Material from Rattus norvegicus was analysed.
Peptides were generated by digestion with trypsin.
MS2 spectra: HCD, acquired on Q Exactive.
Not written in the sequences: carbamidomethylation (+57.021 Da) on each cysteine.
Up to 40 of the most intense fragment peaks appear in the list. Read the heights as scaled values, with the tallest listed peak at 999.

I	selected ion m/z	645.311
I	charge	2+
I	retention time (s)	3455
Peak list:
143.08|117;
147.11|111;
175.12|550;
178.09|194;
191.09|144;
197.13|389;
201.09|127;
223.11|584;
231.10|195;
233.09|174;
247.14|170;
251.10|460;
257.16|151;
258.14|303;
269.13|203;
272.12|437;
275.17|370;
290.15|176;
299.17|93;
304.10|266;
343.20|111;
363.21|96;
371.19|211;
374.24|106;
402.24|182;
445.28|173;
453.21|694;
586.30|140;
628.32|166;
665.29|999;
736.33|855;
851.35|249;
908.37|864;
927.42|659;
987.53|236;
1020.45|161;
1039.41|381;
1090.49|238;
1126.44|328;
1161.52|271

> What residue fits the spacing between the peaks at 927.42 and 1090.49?
The gap comes to 163.07. The residue that fits is tyrosine (Y), residue mass 163.06.

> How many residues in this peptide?
10 amino acid residues.

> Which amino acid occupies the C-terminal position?
R, that is, arginine.

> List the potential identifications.
KAYPEDFYTR [firm]

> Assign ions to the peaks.
mz,ion
175.12,y1
363.21,b3
586.30,y4
927.42,y7
1090.49,y8
1161.52,y9

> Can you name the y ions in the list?
y1, y4, y7, y8 and y9.